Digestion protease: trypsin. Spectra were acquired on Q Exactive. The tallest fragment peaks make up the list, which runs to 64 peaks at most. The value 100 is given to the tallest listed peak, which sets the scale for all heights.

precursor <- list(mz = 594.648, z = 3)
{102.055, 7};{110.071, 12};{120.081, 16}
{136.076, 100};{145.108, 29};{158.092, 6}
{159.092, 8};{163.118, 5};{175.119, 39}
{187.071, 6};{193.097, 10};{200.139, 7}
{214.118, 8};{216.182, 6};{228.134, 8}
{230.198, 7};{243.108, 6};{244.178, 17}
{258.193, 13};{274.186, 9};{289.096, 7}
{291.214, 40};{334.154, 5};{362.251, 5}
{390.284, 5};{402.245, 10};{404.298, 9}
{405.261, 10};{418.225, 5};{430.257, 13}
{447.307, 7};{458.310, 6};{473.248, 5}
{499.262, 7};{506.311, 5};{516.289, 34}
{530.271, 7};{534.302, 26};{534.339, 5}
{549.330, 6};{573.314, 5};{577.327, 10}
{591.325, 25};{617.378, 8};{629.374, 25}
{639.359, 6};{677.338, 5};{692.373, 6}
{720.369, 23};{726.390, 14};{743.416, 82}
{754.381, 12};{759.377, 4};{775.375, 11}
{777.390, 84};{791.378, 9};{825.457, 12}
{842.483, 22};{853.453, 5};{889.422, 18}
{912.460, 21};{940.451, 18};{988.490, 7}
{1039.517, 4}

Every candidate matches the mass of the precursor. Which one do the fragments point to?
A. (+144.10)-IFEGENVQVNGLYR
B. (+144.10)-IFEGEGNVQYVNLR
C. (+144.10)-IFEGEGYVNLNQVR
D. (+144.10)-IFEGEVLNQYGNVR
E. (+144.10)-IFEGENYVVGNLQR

It is C, (+144.10)-IFEGEGYVNLNQVR. The matched b and y ions number 6 for A, 8 for B, 15 for C, 7 for D and 6 for E.

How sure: 0.99
Fragment annotation:
* 102.055 = immonium E
* 120.081 = immonium F
* 136.076 = immonium Y
* 145.108 = intact tag
* 158.092 = y1-NH3
* 175.119 = y1
* 187.071 = int(EG)
* 200.139 = int(NL-CO)
* 214.118 = int(VN)
* 228.134 = int(NL)
* 230.198 = a1
* 243.108 = int(NQ)
* 258.193 = b1
* 274.186 = y2
* 402.245 = y3
* 405.261 = b2
* 499.262 = y4-NH3
* 506.311 = a3
* 516.289 = y4
* 534.302 = b3
* 573.314 = b4-H2O
* 591.325 = b4
* 629.374 = y5
* 692.373 = a5
* 720.369 = b5
* 726.390 = y6-NH3
* 743.416 = y6
* 759.377 = b6-H2O
* 777.390 = b6
* 825.457 = y7-NH3
* 842.483 = y7
* 912.460 = a7
* 940.451 = b7
* 1039.517 = b8